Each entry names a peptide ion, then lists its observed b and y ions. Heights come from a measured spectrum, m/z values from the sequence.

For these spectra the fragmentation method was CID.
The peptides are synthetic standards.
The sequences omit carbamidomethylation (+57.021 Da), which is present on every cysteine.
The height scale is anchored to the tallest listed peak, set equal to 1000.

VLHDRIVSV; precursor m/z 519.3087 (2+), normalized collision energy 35
[205.118, 100] "y2",
[213.160, 20] "b2",
[304.187, 20] "y3",
[311.177, 40] "b5^2",
[350.219, 60] "b3",
[367.719, 120] "b6^2",
[413.233, 1000] "y7^2",
[417.271, 410] "y4",
[460.769, 330] "b8^2",
[465.246, 20] "b4",
[469.775, 150] "y8^2",
[573.372, 30] "y5",
[621.347, 30] "b5",
[688.399, 120] "y6",
[734.431, 90] "b6",
[825.458, 130] "y7",
[833.499, 210] "b7"

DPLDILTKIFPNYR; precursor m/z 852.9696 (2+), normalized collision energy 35
[326.171, 50] "b3",
[441.198, 70] "b4",
[549.278, 170] "y4",
[554.282, 70] "b5",
[632.874, 80] "y10^2",
[667.366, 80] "b6",
[690.388, 40] "y11^2",
[696.346, 270] "y5",
[746.930, 40] "y12^2",
[768.414, 70] "b7",
[795.456, 1000] "y13^2",
[809.430, 270] "y6",
[896.509, 20] "b8",
[937.525, 120] "y7",
[1009.593, 110] "b9",
[1038.573, 170] "y8",
[1151.657, 120] "y9",
[1156.661, 70] "b10",
[1264.741, 30] "y10",
[1379.768, 20] "y11"

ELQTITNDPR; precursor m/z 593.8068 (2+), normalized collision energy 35
[175.119, 20] "y1",
[243.134, 40] "b2",
[272.172, 800] "y2",
[358.190, 20] "y6^2",
[371.193, 80] "b3",
[387.199, 140] "y3",
[408.714, 40] "y7^2",
[472.240, 70] "b4",
[472.743, 240] "y8^2",
[501.242, 230] "y4",
[529.285, 110] "y9^2",
[585.324, 650] "b5",
[602.289, 1000] "y5",
[686.372, 50] "b6",
[715.373, 170] "y6",
[800.415, 40] "b7",
[816.421, 280] "y7",
[915.442, 370] "b8",
[944.480, 70] "y8"